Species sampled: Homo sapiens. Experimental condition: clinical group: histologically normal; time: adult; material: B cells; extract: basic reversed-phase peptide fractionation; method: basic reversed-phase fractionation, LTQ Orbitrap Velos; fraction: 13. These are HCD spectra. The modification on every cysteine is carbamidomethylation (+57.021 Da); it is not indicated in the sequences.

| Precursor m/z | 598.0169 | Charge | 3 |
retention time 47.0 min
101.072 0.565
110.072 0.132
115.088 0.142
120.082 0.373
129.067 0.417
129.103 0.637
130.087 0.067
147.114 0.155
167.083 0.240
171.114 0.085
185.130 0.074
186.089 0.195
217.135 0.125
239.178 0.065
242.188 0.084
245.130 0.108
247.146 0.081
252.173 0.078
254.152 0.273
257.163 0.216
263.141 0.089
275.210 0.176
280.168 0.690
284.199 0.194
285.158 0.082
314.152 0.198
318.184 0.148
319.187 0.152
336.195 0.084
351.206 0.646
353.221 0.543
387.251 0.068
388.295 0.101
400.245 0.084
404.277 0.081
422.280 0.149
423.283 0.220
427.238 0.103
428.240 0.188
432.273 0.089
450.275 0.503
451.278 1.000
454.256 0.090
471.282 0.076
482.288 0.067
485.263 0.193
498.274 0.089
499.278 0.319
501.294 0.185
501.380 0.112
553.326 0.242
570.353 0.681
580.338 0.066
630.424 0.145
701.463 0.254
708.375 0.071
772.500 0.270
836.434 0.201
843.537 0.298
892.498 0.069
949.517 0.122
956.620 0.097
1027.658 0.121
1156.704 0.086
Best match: GAGVTLHEALAAAELLKK, probability 99%
Monoisotopic mass: 1791.0254 Da | Backbone bonds with an ion: 14 of 17 | Protein: Transketolase (TKT, P29401) | Location: 507-524 | Measured neutral mass: 1791.029 Da | Order not fixed by the main ion series: G1-A2, T5-H7
Fragment assignments: 101.072 -> a2 | 110.072 -> imm(H) | 129.067 -> b2 | 129.103 -> y1-H2O | 130.087 -> y1-NH3 | 147.114 -> y1 | 186.089 -> b3 | 257.163 -> a4 | 275.210 -> y2 | 285.158 -> b4 | 388.295 -> y3 | 501.380 -> y4 | 630.424 -> y5 | 701.463 -> y6 | 772.500 -> y7 | 836.434 -> b9 | 843.537 -> y8 | 949.517 -> b10 | 956.620 -> y9 | 1027.658 -> y10 | 1156.704 -> y11